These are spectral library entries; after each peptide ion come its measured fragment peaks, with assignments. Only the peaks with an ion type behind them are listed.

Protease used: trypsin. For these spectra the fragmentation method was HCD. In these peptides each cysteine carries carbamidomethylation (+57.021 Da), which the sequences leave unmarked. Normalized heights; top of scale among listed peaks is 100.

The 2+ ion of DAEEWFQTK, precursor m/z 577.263
x=84.044 y=19 imm. E-H2O
x=84.081 y=16 imm. K-NH3
x=88.039 y=8 a1
x=101.071 y=5 imm. Q
x=102.055 y=22 imm. E
x=120.080 y=26 imm. F
x=129.102 y=16 y1-H2O
x=130.086 y=10 y1-NH3
x=147.112 y=11 y1
x=159.076 y=100 a2
x=159.091 y=20 imm. W
x=187.071 y=52 b2
x=230.149 y=6 y2-H2O
x=241.081 y=12 internal EE-H2O
x=248.160 y=18 y2
x=259.090 y=8 internal EE
x=276.133 y=5 internal FQ
x=316.112 y=8 b3
x=346.673 y=5 y5-NH3 2+
x=358.208 y=10 y3-H2O
x=359.190 y=12 y3-NH3
x=376.219 y=6 y3
x=523.286 y=18 y4
x=709.367 y=8 y5
Est. probability: 0.99

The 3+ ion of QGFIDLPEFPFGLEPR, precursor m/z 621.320
x=175.118 y=15 y1
x=199.107 y=11 internal PE-CO
x=201.122 y=11 internal ID-CO
x=217.132 y=39 internal FP-CO
x=227.101 y=34 internal PE
x=229.116 y=8 internal ID
x=233.164 y=26 internal FI-CO
x=245.127 y=13 internal FP
x=255.144 y=17 y2-NH3
x=261.157 y=13 internal FI
x=272.170 y=100 y2
x=300.152 y=8 internal GLE
x=302.148 y=13 internal PFG
x=333.153 y=10 b3
x=376.185 y=14 internal FID
x=401.215 y=16 y3
x=408.223 y=27 y7 2+
x=429.210 y=8 b4-NH3
x=514.300 y=7 y4
x=543.253 y=23 b5-H2O
x=544.244 y=18 b5-NH3
x=561.262 y=10 b5
x=571.318 y=65 y5
x=656.335 y=8 b6-H2O
x=674.342 y=10 b6
x=718.387 y=50 y6
x=815.437 y=71 y7
x=962.506 y=10 y8
Est. probability: 0.99